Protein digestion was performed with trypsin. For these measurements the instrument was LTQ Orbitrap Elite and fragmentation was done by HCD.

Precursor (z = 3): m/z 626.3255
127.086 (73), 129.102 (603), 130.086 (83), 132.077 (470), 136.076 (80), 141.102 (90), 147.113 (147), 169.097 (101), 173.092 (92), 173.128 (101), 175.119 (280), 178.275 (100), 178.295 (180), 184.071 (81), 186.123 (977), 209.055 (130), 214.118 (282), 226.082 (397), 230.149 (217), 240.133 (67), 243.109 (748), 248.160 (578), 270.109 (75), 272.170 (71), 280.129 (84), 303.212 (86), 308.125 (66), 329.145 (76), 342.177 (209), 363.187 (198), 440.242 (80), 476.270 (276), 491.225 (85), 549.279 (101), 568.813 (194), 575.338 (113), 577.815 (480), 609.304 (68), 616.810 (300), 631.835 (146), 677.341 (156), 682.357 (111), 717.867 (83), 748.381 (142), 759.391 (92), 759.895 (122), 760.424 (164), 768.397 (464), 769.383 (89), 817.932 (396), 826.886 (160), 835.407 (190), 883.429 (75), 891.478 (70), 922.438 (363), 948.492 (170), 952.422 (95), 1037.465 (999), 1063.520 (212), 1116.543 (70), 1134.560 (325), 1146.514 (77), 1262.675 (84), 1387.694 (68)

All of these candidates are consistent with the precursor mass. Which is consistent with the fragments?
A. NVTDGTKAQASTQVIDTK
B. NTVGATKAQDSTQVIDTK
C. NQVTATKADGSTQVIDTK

C
Ion types: b and y; matched: 7 for A, 8 for B and 16 for C.

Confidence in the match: 99%
Peaks accounted for: y1 147.113; y2 248.160; y3 363.187; y4 476.270; y5 575.338; y8 891.478; y9 948.492; y10 1063.520; y11 1134.560; y12²⁺ 631.835; y13²⁺ 682.357; y14²⁺ 717.867; y15²⁺ 768.397; y16²⁺ 817.932; b2 243.109; b3 342.177; y1-H2O 129.102; y1-NH3 130.086; y2-H2O 230.149; y3-H2O²⁺ 173.092; y11-H2O 1116.543; y15-H2O²⁺ 759.391; b2-NH3 226.082; y15-H2O²⁺+i 759.895